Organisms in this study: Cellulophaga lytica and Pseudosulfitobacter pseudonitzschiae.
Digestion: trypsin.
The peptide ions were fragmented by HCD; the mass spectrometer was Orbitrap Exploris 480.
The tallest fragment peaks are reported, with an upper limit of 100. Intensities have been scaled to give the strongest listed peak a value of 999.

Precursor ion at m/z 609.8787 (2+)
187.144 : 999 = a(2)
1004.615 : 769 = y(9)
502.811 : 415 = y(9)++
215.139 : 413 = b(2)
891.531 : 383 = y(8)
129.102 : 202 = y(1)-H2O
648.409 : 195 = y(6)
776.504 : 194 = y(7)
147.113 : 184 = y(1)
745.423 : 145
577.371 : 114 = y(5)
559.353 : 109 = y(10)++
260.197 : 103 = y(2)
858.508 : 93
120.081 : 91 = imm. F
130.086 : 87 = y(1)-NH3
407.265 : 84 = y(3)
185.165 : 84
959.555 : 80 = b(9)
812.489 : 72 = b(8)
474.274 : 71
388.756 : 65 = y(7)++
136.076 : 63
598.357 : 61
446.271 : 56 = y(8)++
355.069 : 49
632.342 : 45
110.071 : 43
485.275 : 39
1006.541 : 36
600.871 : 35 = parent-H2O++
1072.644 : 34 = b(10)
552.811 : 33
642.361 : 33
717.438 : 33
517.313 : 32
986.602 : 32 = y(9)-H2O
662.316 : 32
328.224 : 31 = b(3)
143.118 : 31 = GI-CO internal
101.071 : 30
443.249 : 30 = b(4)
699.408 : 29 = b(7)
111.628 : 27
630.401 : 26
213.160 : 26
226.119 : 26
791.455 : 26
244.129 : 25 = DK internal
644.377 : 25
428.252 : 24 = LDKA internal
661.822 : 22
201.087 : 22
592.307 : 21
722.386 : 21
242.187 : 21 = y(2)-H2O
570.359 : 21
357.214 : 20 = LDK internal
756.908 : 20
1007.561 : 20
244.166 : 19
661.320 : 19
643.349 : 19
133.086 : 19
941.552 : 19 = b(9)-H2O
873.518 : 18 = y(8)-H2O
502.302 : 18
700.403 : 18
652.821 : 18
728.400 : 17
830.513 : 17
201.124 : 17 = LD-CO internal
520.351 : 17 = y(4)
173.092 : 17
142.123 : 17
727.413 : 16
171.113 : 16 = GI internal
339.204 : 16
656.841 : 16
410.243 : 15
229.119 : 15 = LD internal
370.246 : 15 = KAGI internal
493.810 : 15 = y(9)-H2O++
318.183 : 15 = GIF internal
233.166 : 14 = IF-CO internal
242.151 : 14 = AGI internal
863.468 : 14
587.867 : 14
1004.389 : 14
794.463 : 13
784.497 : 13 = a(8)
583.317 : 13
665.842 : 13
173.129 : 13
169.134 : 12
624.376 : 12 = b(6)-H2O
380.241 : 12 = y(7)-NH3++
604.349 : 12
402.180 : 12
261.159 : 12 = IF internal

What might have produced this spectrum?
  TILDKAGIFLK (0.99)

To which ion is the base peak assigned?
That peak, m/z 187.144, is a(2): the first 2 residues (TI), charge 1+, minus CO.